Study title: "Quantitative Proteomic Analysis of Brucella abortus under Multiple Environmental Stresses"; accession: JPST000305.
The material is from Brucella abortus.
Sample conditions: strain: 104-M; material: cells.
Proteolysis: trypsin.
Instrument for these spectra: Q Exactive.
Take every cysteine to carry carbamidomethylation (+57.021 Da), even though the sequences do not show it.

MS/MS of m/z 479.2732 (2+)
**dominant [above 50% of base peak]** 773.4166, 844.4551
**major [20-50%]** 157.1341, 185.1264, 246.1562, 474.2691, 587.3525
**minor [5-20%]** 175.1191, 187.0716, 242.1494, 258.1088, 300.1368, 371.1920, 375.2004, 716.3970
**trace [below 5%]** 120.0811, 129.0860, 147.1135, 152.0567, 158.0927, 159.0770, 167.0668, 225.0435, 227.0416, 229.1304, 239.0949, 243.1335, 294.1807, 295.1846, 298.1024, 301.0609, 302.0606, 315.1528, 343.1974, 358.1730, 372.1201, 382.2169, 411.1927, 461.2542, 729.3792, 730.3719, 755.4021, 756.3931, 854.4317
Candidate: LAGELVEAR (secure)
Molecular formula: C41H72N12O14 | Precursor mass error: +2.9 ppm | Share of listed intensity explained: 88% | Bond coverage: 8 of 8 | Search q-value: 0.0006 | Measured neutral mass: 956.532 Da | Order taken from the database: none
Peaks accounted for: 175.1191 is y1; 246.1562 is y2; 375.2004 is y3; 474.2691 is y4; 587.3525 is y5; 294.1807 is y5++; 716.3970 is y6; 773.4166 is y7; 844.4551 is y8; 185.1264 is b2; 242.1494 is b3; 371.1920 is b4; 158.0927 is y1-NH3; 229.1304 is y2-NH3; 358.1730 is y3-NH3; 755.4021 is y7-H2O; 756.3931 is y7-NH3; 157.1341 is a2; 343.1974 is a4; 159.0770 is internal GE-CO; 187.0716 is internal GE; 243.1335 is internal EL; 258.1088 is internal AGE